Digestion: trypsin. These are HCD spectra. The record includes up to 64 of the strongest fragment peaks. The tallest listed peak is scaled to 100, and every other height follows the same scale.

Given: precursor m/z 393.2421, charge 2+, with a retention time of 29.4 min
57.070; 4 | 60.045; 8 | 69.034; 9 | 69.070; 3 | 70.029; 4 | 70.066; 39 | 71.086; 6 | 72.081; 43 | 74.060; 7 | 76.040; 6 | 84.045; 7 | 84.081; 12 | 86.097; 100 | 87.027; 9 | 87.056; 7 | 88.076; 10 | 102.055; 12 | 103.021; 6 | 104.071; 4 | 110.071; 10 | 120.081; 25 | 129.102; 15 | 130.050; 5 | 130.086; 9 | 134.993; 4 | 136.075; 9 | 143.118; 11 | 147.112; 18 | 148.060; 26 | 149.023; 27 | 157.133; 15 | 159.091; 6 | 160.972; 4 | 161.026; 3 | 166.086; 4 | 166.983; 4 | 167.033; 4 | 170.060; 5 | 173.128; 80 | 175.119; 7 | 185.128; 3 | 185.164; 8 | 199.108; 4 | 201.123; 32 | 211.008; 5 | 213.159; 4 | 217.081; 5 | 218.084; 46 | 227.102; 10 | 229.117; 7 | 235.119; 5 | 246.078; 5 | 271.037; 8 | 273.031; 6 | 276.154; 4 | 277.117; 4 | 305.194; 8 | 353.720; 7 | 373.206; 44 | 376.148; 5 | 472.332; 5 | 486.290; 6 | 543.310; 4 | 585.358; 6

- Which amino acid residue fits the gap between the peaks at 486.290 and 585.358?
  Gap 99.068: valine (V), residue mass 99.068.

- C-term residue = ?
  Lysine (K)

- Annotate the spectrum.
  {"60.045": "a1", "70.066": "imm. P", "72.081": "imm. V", "84.045": "imm. E-18", "84.081": "imm. K-17", "86.097": "imm. L/I", "102.055": "imm. E", "129.102": "y1-18", "130.086": "y1-17", "147.112": "y1", "173.128": "a2", "185.164": "int LV-28", "199.108": "int PE-28", "201.123": "b2", "213.159": "int LV", "227.102": "int PE", "276.154": "y2", "373.206": "y3", "486.290": "y4", "585.358": "y5"}

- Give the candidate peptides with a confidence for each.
  SLVIPEK, 0.95

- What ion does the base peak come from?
  It is imm. L/I at m/z 86.097: the immonium ion of leucine or isoleucine.

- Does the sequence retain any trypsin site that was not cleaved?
  No site was missed.